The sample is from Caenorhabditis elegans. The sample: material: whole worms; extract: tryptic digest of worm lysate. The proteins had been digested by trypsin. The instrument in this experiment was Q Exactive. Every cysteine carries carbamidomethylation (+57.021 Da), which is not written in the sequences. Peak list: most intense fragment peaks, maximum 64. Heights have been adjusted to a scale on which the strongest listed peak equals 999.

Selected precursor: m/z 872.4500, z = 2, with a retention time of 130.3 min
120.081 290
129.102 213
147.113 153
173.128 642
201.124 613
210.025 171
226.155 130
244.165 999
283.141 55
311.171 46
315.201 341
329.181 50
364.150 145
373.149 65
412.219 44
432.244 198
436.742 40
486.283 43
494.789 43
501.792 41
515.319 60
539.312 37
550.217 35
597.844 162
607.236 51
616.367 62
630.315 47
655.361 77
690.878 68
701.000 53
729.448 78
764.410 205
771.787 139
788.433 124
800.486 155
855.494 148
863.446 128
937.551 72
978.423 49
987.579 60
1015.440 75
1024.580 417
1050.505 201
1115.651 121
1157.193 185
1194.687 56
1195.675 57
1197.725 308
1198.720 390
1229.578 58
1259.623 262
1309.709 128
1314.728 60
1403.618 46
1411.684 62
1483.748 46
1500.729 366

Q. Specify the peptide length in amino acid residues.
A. Residues: 17.

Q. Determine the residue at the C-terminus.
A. The residue is lysine (K).

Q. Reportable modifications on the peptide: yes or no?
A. Negative.

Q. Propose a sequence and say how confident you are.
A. TDFADGISHALTSIAPK, secure

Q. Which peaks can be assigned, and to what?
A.
| m/z | ion |
|---|---|
| 147.113 | y1 |
| 244.165 | y2 |
| 315.201 | y3 |
| 515.319 | y5 |
| 616.367 | y6 |
| 729.448 | y7 |
| 800.486 | y8 |
| 937.551 | y9 |
| 1024.580 | y10 |
| 1194.687 | y12 |
| 597.844 | y12++ |
| 1309.709 | y13 |
| 655.361 | y13++ |
| 690.878 | y14++ |
| 764.410 | y15++ |
| 364.150 | b3 |
| 550.217 | b5 |
| 607.236 | b6 |
| 1015.440 | b10 |
| 1229.578 | b12 |
| 1500.729 | b15 |
| 129.102 | y1-H2O |
| 226.155 | y2-H2O |
| 1411.684 | b14-H2O |
| 863.446 | precursor-H2O++ |
| 173.128 | internal-IS-CO |
| 201.124 | internal-IS |
| 120.081 | F immonium |